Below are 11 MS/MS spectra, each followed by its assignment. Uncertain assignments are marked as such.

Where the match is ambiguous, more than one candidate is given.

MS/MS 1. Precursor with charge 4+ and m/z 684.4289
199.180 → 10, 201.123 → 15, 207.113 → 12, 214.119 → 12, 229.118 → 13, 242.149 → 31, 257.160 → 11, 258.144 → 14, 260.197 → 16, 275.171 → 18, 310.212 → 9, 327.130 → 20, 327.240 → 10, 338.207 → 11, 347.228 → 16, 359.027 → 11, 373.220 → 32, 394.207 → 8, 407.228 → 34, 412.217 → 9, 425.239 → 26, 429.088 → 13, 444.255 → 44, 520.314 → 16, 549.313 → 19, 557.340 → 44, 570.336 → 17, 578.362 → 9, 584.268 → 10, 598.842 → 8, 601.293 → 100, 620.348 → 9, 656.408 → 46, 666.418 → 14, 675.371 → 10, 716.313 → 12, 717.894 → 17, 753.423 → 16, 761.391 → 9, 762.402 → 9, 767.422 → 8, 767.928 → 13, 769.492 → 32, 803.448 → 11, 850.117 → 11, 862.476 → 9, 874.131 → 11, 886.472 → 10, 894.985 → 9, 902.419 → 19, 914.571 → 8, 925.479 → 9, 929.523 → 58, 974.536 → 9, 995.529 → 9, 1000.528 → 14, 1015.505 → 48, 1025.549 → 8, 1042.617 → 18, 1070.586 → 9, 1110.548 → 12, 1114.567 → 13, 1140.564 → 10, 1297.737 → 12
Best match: unidentified

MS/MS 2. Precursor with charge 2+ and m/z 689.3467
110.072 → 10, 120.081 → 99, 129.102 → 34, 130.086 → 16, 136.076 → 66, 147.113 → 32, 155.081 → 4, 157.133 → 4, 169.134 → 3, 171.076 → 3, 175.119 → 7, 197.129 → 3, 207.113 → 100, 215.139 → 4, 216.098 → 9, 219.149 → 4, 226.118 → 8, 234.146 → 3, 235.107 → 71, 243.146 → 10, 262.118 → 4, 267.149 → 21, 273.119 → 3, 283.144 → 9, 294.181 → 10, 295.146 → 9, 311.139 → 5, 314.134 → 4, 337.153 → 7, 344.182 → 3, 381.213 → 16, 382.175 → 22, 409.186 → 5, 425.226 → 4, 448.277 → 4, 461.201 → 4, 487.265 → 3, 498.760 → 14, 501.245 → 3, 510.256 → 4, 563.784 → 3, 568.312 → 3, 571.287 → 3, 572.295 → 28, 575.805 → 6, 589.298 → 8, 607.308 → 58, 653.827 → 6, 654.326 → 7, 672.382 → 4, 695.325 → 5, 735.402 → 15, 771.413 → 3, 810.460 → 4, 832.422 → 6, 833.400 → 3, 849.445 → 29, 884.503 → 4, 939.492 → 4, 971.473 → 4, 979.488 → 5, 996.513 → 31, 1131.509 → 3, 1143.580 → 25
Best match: no confident match

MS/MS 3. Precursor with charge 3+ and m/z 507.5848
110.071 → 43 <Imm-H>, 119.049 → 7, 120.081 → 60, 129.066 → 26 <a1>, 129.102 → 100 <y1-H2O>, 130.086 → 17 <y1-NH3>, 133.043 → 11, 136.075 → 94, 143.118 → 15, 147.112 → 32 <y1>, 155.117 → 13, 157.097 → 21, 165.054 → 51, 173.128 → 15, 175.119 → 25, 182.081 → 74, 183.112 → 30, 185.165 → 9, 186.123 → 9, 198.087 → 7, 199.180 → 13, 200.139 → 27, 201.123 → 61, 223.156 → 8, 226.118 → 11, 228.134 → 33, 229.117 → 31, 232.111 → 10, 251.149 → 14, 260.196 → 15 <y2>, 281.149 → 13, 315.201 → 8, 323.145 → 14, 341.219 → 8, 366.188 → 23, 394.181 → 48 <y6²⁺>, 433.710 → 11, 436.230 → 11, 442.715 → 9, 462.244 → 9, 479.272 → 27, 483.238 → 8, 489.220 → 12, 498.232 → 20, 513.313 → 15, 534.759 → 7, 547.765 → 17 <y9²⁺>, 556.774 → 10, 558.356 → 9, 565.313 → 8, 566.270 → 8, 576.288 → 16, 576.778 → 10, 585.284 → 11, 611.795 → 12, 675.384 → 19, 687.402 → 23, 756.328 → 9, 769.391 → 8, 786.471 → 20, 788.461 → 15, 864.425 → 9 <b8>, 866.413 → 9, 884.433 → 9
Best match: (+42.01)-NLGVHGLMT(+79.97)QSLK at M+1
ID confidence: 45%
Next best: (+42.01)-NLGVHGLMTQS(+79.97)LK at M+1 (prob. 35%)
Positional isomers that this scan does not fully resolve.

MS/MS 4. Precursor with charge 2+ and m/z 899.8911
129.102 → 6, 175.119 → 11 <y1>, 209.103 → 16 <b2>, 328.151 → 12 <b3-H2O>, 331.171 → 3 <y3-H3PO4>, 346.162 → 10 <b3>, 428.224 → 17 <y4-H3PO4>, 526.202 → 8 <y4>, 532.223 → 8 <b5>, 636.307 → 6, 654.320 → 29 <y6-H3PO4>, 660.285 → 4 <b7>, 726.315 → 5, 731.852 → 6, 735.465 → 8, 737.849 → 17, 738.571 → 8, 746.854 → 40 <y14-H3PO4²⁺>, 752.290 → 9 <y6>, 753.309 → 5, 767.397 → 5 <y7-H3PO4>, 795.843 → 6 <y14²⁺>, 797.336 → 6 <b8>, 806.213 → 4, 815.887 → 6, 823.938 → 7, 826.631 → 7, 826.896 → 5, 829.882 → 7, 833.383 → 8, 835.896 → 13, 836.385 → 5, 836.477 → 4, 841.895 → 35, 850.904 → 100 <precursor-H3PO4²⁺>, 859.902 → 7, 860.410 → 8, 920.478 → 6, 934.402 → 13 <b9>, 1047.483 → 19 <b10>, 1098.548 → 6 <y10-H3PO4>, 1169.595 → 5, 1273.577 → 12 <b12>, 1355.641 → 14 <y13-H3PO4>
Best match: AHHGEAGHHLPEPSS(+79.97)R
ID confidence: 55%
Next best: AHHGEAGHHLPEPS(+79.97)SR (prob. 45%)
Positional isomers that this scan does not fully resolve.
Organism: Homo sapiens

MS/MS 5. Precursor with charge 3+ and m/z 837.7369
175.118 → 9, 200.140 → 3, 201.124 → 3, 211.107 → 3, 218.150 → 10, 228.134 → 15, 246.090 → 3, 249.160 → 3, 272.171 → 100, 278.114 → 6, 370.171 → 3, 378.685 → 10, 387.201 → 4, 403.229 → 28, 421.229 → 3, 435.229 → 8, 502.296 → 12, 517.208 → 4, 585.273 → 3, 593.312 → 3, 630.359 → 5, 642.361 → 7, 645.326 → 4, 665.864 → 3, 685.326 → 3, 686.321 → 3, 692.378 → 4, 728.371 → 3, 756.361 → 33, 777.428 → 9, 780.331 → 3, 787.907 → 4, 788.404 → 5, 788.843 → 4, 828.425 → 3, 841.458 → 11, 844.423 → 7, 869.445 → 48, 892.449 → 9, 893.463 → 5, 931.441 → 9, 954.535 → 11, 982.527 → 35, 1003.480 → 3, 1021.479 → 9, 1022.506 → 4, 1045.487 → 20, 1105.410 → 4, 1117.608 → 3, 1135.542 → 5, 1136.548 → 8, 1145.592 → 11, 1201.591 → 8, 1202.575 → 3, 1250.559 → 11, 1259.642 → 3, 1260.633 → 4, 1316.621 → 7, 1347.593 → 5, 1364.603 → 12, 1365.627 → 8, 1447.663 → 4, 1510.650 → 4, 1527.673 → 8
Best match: no peptide assigned

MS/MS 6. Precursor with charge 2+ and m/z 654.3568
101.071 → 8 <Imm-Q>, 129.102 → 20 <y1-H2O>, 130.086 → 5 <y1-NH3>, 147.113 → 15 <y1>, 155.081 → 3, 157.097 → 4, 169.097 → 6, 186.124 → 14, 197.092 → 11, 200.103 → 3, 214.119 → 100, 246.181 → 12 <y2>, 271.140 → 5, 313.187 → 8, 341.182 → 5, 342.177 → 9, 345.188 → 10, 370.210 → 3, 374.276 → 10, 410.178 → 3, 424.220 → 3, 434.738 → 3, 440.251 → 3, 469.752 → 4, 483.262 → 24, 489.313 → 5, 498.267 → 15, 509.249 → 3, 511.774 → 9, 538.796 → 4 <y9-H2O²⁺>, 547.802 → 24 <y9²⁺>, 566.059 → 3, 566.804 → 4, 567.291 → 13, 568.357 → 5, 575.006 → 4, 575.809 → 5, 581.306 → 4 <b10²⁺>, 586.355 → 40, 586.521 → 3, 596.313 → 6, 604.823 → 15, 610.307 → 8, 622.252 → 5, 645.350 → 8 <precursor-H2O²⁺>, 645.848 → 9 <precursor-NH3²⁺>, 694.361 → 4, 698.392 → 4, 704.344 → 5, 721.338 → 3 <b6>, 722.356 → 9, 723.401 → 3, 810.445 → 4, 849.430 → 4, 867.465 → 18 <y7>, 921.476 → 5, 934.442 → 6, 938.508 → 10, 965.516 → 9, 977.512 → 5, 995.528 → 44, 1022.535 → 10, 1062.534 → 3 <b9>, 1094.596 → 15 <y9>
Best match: RGQVS(+79.97)LILDVK
ID confidence: 99%
Chemical formula: C54H99N16O19P
Backbone bonds with an ion: 5 of 10
Organism: Homo sapiens

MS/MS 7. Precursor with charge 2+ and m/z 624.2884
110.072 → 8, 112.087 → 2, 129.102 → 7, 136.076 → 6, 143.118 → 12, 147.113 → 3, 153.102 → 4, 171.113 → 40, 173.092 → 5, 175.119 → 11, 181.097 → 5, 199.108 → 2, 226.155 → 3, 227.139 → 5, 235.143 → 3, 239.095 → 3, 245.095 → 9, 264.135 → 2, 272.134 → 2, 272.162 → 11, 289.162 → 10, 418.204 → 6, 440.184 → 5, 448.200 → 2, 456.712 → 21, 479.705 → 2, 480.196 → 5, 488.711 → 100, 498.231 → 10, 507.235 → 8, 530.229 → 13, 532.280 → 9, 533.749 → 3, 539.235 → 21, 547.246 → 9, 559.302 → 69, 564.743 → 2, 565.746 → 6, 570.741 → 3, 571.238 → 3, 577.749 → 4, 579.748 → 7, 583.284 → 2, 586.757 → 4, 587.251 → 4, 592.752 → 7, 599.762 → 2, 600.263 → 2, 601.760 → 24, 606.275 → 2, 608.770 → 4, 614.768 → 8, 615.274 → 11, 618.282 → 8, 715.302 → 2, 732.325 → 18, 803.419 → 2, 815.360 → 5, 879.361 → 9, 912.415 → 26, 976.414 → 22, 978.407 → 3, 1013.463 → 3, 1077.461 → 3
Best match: not identified

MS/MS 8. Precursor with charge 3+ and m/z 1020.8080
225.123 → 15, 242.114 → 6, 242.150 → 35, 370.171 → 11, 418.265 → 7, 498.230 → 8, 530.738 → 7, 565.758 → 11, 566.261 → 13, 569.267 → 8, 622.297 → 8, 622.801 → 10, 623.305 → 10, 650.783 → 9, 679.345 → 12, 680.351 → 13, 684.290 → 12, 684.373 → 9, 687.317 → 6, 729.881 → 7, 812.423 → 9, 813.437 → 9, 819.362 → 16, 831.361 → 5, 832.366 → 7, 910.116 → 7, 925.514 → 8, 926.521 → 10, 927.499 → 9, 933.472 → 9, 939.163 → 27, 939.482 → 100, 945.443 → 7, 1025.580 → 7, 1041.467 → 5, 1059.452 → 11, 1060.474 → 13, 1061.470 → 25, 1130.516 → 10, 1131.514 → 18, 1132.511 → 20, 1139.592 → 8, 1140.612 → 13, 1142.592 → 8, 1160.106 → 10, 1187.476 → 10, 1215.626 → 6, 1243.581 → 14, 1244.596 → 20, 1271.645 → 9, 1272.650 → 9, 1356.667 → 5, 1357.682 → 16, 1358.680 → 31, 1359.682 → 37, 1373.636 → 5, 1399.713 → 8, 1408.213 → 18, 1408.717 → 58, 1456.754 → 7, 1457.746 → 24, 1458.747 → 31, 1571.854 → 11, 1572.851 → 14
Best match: not identified

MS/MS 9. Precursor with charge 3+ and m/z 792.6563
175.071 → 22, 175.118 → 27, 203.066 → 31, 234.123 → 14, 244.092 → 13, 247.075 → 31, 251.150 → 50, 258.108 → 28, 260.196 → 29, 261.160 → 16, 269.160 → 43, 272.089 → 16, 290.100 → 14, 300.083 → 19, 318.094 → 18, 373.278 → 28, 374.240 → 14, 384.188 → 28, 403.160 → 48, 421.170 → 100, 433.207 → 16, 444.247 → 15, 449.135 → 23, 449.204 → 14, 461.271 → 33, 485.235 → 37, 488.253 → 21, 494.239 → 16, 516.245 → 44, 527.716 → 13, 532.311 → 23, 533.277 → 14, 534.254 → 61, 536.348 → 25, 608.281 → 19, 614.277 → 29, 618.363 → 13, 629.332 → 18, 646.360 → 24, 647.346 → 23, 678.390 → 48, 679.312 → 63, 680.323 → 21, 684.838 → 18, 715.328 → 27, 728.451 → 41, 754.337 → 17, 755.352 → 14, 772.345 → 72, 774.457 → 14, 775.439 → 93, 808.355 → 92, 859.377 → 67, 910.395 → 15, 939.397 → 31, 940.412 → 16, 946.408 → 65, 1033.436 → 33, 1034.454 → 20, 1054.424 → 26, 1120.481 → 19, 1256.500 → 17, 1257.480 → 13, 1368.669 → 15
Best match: unidentified

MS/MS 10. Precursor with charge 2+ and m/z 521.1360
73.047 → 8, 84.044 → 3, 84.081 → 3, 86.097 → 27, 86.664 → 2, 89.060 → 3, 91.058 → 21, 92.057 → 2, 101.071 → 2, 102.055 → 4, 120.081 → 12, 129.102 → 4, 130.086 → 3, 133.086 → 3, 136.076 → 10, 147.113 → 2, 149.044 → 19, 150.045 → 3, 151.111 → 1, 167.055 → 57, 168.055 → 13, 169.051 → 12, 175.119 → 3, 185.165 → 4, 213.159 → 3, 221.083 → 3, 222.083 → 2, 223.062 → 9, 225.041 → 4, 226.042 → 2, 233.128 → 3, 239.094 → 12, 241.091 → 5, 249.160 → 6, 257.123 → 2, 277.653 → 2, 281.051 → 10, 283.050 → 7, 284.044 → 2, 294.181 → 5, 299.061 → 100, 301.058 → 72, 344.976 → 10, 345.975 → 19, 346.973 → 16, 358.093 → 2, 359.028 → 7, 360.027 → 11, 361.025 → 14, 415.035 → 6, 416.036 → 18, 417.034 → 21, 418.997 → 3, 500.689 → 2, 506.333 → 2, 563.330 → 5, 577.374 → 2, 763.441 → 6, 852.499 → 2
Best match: no reliable match

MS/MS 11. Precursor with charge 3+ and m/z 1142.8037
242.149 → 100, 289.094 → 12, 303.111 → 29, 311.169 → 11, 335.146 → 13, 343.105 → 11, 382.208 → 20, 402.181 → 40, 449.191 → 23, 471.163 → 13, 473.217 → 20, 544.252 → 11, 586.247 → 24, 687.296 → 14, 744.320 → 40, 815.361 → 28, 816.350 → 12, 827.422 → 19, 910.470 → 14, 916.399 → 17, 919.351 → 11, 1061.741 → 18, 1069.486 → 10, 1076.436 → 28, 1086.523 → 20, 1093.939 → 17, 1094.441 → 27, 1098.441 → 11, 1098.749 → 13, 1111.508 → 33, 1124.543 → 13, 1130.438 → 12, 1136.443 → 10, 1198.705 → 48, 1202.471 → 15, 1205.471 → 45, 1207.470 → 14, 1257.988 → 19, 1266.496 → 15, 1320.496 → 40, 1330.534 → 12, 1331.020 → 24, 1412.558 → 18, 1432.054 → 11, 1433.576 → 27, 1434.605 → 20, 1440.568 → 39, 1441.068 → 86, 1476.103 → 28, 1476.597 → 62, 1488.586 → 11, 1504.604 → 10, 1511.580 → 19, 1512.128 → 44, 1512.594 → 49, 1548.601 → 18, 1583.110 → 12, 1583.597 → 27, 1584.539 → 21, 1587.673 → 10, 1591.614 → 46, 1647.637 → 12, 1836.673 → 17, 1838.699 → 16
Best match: unknown

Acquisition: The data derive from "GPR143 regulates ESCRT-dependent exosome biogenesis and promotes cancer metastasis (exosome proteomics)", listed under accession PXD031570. The material is from Homo sapiens. The measurements were made on Q Exactive.